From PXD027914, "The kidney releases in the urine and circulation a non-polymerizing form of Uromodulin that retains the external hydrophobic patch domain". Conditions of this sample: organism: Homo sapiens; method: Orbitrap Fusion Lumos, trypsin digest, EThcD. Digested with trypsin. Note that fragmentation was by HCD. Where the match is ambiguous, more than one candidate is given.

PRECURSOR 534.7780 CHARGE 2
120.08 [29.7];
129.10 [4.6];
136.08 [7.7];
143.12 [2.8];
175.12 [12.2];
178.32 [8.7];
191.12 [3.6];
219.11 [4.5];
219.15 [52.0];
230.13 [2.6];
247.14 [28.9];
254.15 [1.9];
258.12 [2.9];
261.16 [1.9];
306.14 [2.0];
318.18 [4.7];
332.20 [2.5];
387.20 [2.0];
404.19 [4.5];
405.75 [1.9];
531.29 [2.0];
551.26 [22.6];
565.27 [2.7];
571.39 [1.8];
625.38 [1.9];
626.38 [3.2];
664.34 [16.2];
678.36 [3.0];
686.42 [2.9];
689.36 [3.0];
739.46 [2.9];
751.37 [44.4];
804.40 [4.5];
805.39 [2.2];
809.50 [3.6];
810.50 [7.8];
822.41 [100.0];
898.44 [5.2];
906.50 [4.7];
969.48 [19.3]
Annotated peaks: 175.12 y1 | 404.19 y3 | 551.26 y4 | 664.34 y5 | 751.37 y6 | 822.41 y7 | 969.48 y8 | 247.14 b2 | 318.18 b3 | 804.40 y7-H2O | 805.39 y7-NH3 | 387.20 b4-H2O | 219.15 a2 | 191.12 FA-CO internal | 219.11 FA internal | 261.16 LF internal | 306.14 FAS internal | 120.08 Imm-F
Proposed peptide: VFASLFNDR (prob. 99%)
Modified residues: none
Elemental formula: C49H73N13O14
Calculated mass: 1067.5400 Da
Intensity explained: 82%
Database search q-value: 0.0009
Observed mass: 1067.541 Da